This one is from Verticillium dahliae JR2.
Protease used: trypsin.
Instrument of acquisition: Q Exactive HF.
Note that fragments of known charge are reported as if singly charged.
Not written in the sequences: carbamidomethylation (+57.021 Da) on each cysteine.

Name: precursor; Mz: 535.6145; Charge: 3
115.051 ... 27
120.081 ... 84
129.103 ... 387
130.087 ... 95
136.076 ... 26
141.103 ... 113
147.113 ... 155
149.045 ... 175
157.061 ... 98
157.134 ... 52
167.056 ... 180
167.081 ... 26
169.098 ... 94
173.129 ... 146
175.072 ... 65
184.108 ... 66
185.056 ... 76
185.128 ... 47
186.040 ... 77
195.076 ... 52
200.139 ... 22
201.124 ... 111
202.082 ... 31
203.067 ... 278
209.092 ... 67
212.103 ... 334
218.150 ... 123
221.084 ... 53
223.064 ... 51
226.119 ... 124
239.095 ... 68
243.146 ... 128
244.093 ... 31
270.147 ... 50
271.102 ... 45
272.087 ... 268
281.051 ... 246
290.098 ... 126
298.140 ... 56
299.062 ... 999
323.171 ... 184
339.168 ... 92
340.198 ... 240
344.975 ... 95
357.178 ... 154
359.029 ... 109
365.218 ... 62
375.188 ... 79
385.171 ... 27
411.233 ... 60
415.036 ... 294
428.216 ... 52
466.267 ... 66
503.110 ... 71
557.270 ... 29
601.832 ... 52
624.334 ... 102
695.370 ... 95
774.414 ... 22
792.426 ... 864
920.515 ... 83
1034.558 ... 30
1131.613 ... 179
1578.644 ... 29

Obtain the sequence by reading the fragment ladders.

The precursor, m/z 535.6145 with charge state 3+, has neutral mass 1603.822 Da.

y series, read from the C-terminus, starting from water plus a proton (19.018):
y1 147.113: +128.095 = K
y2 218.150: +71.037 = A
y3 365.218: +147.068 = F
y4 466.267: +101.049 = T
y6 624.334: +158.067 = a gap (could be A + S, or G + T, in either order)
y7 695.370: +71.036 = A
y8 792.426: +97.056 = P
y9 920.515: +128.089 = K
y10 1034.558: +114.043 = N
y11 1131.613: +97.055 = P
From the final y ion to the full peptide (MH+): 473.22 = residues left unassigned

b ladder, read from the N-terminal end, beginning with a proton (1.007):
b2 203.067: +202.060 = a gap (could be A + M, or D + S, in either order)
b3 290.098: +87.031 = S

From b 290.098, y 1131.613 and the neutral mass: 184.13 = a gap (could be A + L/I, in either order)

So far the sequence reads [gap 202.060]S[gap 184.13]PNKPA[gap 158.067]TFAK, with masses in place of the unread parts.

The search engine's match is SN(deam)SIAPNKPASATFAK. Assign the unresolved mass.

- SN(deam): calculated 202.059, observed 202.060
- IA: calculated 184.121, observed 184.13
- SA: calculated 158.069, observed 158.067
The peptide's calculated mass is 1603.821 Da.

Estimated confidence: probable
Matched peaks:
120.08	immonium F
129.10	y1-H2O
130.09	y1-NH3
147.11	y1
175.07	a2
185.06	b2-H2O
186.04	b2-NH3
200.14	y2-H2O
201.12	y2-NH3
203.07	b2
218.15	y2
272.09	b3-H2O
290.10	b3
340.20	internal PNK
365.22	y3
385.17	b4-H2O
411.23	internal APNK
428.22	internal PASAT
466.27	y4
601.83	y12^2
624.33	y6
695.37	y7
774.41	y8-H2O
792.43	y8
920.52	y9
1034.56	y10
1131.61	y11